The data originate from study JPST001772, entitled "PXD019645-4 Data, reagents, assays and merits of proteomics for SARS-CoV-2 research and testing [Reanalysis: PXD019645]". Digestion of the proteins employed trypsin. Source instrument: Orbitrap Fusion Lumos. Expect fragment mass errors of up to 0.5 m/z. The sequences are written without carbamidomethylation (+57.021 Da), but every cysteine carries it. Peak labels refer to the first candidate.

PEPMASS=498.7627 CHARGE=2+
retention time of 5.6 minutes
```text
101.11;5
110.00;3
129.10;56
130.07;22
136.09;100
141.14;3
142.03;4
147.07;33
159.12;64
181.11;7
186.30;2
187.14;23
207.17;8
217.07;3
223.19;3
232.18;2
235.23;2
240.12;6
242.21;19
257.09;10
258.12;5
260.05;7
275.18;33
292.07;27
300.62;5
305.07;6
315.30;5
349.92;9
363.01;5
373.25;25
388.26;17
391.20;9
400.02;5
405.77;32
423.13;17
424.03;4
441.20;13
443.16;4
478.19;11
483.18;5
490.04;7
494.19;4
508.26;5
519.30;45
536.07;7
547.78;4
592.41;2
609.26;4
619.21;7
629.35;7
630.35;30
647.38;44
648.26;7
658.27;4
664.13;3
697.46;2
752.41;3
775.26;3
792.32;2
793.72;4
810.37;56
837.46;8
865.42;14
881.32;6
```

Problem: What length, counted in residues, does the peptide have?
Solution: Its length is 8 residues.

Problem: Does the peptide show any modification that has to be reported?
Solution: No, none to report.

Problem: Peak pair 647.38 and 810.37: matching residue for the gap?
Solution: The residue matching the gap of 162.99 is tyrosine (Y), residue mass 163.06.

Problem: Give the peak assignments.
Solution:
- 147.07: y1 +K
- 275.18: y2 +K
- 388.26: y3 +L
- 519.30: y4 +M
- 647.38: y5 +Q
- 810.37: y6 +Y
- 405.77: y6++
- 441.20: y7++ +A
- 187.14: b2 +DA
- 349.92: b3 +Y
- 478.19: b4 +Q
- 609.26: b5 +M
- 129.10: y1-H2O
- 257.09: y2-H2O
- 629.35: y5-H2O
- 630.35: y5-NH3
- 159.12: a2
- 136.09: Imm-Y
- 648.26: y5 13C

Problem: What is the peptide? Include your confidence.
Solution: DAYQMLKK
Estimated confidence: 0.99

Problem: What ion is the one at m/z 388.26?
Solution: m/z 388.26 is identified as y3, representing the last 3 residues (LKK), charge 1+.